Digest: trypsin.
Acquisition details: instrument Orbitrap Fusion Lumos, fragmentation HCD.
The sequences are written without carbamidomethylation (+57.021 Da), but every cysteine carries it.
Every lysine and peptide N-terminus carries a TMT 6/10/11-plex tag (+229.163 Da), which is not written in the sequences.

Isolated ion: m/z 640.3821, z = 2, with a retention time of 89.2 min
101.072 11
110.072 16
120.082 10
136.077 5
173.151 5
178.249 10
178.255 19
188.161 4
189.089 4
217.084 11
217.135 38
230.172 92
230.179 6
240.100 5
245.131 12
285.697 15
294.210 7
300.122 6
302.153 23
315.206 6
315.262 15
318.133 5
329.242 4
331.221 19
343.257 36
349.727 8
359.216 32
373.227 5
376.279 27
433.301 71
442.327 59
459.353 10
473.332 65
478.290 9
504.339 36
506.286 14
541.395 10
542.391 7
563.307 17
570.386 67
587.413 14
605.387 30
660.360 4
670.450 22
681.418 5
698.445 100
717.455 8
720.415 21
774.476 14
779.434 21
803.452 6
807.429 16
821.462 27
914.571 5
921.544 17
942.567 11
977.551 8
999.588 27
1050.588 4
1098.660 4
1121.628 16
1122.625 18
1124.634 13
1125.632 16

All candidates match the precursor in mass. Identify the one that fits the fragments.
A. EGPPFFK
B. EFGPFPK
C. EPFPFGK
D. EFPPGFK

B
The counts of b and y ions that match are 3 for A, 10 for B, 4 for C and 5 for D.

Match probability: 0.99
Marked peaks: imm(F) 120.082; tag ion 230.172; FGP internal 302.153; a(1) 331.221; b(1) 359.216; y(1) 376.279; y(2) 473.332; a(2) 478.290; b(2) 506.286; b(3) 563.307; b(4) 660.360; y(4) 717.455; y(5) 774.476; a(5) 779.434; b(5) 807.429; y(6) 921.544